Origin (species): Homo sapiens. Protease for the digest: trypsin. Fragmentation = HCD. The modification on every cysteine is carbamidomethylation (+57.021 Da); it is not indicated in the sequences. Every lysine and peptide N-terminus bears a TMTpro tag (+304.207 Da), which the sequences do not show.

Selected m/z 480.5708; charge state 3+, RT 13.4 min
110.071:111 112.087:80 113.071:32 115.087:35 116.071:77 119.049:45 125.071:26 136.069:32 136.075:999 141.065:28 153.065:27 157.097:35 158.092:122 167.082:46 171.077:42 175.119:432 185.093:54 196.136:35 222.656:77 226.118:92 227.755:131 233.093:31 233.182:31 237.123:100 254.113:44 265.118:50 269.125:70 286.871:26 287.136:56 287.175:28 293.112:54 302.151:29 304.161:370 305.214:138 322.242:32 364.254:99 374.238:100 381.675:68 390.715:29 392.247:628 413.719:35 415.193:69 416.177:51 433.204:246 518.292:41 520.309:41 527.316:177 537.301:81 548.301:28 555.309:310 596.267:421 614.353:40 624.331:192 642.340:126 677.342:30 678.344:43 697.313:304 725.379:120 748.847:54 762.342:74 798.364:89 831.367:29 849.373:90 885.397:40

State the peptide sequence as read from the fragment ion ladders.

The precursor appears at m/z 480.5708 with charge 3+; its neutral mass is 1438.691 Da.

The y ions, taken from the C-terminus, build up from water plus a proton (19.018):
y1 175.119: +156.101 = R
y2 304.161: +129.042 = E
y3 433.204: +129.043 = E
y4 596.267: +163.063 = Y
y5 697.313: +101.046 = T
y6 798.364: +101.051 = T
y7 885.397: +87.033 = S
Taking the last y ion from MH+ leaves 554.30 = maybe S + Y, after taking off the terminal +304.21; order not shown

b ladder from the N-terminus, baseline proton = 1.007:
b1 392.247: +391.240 = S with the terminal +304.21
b2 555.309: +163.062 = Y
b3 642.340: +87.031 = S

Peptide: SYSTTYEER | calculated mass: 1438.690 Da.

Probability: 0.99
Fragment assignments: 136.075 = imm Y; 392.247 = b1; 175.119 = y1; 596.267 = y4; 304.161 = y2; 555.309 = b2; 697.313 = y5; 433.204 = y3; 624.331 = b3-H2O; 527.316 = a2; 305.214 = whole tag; 642.340 = b3; 158.092 = y1-NH3; 725.379 = b4-H2O; 237.123 = int. TY-CO; 364.254 = a1; 798.364 = y6; 537.301 = b2-H2O; 112.087 = imm R-NH3; 415.193 = y3-H2O; 287.136 = y2-NH3; 293.112 = int. YE; 416.177 = y3-NH3; 265.118 = int. TY; 885.397 = y7